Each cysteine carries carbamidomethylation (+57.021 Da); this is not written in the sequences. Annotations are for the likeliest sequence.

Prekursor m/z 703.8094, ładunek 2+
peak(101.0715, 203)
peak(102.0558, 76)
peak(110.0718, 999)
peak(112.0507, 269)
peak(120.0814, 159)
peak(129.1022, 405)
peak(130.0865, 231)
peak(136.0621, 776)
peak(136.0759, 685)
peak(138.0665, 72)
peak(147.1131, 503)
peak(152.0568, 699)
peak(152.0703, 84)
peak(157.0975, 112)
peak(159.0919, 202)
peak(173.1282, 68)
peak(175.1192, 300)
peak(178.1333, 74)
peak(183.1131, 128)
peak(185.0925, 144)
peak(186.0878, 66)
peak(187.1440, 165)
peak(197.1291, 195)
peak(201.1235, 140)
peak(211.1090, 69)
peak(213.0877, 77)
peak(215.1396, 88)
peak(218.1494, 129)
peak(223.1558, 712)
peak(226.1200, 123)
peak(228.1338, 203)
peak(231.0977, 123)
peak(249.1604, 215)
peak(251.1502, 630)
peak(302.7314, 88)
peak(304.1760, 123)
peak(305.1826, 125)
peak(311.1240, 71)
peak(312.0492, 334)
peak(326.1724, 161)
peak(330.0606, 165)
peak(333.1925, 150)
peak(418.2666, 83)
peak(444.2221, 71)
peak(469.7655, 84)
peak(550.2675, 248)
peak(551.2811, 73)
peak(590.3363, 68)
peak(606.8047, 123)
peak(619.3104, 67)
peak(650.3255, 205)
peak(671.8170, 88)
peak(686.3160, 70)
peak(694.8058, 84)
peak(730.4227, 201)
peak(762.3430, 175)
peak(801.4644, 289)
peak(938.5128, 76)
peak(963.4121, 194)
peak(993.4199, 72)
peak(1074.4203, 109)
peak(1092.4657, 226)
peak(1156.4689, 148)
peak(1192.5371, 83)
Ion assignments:
- imm(H), 110.0718
- a2, 223.1558
- b2, 251.1502
- y1, 147.1131
- y1-H2O, 129.1022
- y1-NH3, 130.0865
- y9-CH4SO, 1092.4657
- imm(W), 159.0919
- y2, 333.1925
- y9, 1156.4689
- b3-H2O, 304.1760
- b9, 1074.4203
- p-H2O^2, 694.8058
- imm(E), 102.0558
- y3-H2O, 444.2221
Sequences that fit:
  HLAM[Oxidation]EMSEEWK | possible
  HLAMEM[Oxidation]SEEWK | unlikely
The fragments leave the site open.
Protein: 26S proteasome non-ATPase regulatory subunit 2 (rpn-1, Q9GZH5)
Protein positions: 149-159

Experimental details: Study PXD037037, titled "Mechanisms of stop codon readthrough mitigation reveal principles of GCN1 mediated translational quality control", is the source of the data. Species in the dataset: Caenorhabditis elegans and Homo sapiens. For digestion, trypsin was used. Spectra from Q Exactive HF, fragmentation method HCD.